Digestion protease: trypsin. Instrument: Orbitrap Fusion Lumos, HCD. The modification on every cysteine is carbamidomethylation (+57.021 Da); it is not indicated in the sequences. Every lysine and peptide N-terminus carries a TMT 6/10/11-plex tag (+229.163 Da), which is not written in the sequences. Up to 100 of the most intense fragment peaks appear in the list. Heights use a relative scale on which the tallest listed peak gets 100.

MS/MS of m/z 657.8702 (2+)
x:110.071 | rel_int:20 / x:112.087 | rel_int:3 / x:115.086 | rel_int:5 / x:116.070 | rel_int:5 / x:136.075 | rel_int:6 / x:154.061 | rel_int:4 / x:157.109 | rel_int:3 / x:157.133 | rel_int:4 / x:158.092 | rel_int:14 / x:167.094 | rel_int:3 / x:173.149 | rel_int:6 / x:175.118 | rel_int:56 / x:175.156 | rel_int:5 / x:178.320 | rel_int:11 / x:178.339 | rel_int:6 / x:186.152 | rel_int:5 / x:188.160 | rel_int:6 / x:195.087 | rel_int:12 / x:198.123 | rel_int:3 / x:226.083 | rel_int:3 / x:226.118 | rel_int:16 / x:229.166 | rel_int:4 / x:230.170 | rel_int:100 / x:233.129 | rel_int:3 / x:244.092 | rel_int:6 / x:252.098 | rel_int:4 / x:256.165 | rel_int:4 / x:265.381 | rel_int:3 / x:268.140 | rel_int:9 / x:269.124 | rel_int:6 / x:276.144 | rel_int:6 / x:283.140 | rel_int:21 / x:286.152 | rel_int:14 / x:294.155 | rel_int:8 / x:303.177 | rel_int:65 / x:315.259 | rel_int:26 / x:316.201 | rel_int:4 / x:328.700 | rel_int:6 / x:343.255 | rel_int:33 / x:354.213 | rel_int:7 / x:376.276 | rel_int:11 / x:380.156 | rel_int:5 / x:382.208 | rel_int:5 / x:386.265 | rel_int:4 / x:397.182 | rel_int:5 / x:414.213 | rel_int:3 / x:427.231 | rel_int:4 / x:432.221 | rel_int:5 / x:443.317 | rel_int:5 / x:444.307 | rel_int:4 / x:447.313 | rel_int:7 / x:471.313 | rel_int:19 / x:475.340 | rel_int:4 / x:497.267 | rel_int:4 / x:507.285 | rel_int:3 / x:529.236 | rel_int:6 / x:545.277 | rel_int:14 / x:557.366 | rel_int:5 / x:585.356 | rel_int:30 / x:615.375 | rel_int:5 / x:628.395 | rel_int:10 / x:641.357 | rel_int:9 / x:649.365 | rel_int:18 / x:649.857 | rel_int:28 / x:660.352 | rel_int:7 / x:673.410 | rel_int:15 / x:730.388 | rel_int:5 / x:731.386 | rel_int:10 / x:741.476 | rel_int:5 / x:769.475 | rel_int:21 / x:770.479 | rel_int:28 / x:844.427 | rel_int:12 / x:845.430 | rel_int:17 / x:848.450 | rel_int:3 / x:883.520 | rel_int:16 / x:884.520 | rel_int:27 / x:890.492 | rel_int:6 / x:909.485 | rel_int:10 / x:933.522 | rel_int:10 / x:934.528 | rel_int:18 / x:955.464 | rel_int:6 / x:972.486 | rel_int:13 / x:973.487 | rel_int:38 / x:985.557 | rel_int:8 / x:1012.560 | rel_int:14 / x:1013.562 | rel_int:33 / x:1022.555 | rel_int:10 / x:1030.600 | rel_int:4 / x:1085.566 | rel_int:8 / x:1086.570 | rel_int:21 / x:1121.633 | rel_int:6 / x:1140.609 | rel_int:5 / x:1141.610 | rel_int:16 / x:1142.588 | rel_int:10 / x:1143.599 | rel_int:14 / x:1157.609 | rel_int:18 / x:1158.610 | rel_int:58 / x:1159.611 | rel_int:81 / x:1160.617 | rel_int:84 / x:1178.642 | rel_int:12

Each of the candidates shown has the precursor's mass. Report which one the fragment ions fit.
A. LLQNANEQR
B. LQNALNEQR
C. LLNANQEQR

Answer: B

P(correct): 0.99
Ions assigned:
y1 175.12
y2 303.18
y3 432.22
y6 730.39
y7 844.43
y8 972.49
b1 343.26
b2 471.31
b3 585.36
b5 769.48
b6 883.52
b7 1012.56
y1-H2O 157.11
y1-NH3 158.09
y2-NH3 286.15
y3-H2O 414.21
y4-NH3 529.24
y8-NH3 955.46
a1 315.26
a2 443.32
a3 557.37
internal QNAL 427.23
imm(R-NH3) 112.09
intact tag 230.17